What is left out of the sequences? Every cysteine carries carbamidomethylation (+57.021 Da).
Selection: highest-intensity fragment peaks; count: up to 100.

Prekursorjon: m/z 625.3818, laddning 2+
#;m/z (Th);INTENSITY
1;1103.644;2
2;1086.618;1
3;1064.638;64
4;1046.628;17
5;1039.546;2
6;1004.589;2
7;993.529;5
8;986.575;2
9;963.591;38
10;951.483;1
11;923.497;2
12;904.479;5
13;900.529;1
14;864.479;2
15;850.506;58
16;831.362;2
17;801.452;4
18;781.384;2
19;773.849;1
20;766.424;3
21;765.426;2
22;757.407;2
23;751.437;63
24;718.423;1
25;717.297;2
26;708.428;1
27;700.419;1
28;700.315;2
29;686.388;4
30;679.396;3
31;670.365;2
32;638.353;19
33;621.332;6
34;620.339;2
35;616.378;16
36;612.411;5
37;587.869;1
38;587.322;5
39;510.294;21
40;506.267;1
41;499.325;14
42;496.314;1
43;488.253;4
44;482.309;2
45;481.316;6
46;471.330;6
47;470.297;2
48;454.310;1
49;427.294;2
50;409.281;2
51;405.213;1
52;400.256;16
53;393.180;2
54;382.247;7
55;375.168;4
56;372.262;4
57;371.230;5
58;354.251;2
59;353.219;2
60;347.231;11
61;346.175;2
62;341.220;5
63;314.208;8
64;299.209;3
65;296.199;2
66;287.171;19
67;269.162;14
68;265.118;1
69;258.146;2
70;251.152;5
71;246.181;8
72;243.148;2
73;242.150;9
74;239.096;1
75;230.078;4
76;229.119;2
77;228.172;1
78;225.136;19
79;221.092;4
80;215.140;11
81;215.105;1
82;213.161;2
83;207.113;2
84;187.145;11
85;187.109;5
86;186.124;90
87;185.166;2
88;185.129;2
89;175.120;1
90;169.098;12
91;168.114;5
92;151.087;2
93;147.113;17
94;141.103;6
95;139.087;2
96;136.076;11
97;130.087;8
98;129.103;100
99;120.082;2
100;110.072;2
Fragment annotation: 129.103 y1-H2O | 130.087 y1-NH3 | 136.076 Imm-Y | 147.113 y1 | 168.114 b2-H2O | 169.098 b2-NH3 | 185.166 LV-CO internal | 186.124 b2 | 187.145 TL-CO internal | 213.161 LV internal | 215.140 TL internal | 228.172 y2-H2O | 242.150 IQ internal | 246.181 y2 | 265.118 YT internal | 269.162 b3-H2O | 287.171 b3 | 296.199 TLV-H2O internal | 314.208 TLV internal | 341.220 VIQ internal | 347.231 y3 | 372.262 a4 | 375.168 QYT-H2O internal | 382.247 b4-H2O | 393.180 QYT internal | 400.256 b4 | 405.213 IQY internal | 427.294 TLVI internal | 471.330 a5 | 481.316 b5-H2O | 499.325 b5 | 510.294 y4 | 587.869 y10-H2O++ | 612.411 b6 | 616.378 precursor-H2O++ | 620.339 y5-H2O | 621.332 y5-NH3 | 638.353 y5 | 751.437 y6 | 850.506 y7 | 963.591 y8 | 986.575 b9-H2O | 1004.589 b9 | 1046.628 y9-H2O | 1064.638 y9 | 1086.618 b10-NH3 | 1103.644 b10
Assignment: GKTLVIQYTVK (near certain)
Modified residues: none
Elemental formula: C58H100N14O16
Protein match: Calreticulin-3 (CALR3, Q96L12)
Protein's organism: Homo sapiens
Observed mass: 1248.749 Da
Order not shown by the fragments: G1-K2

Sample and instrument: Sample: Homo sapiens. Enzyme: trypsin. Precursors were fragmented using HCD.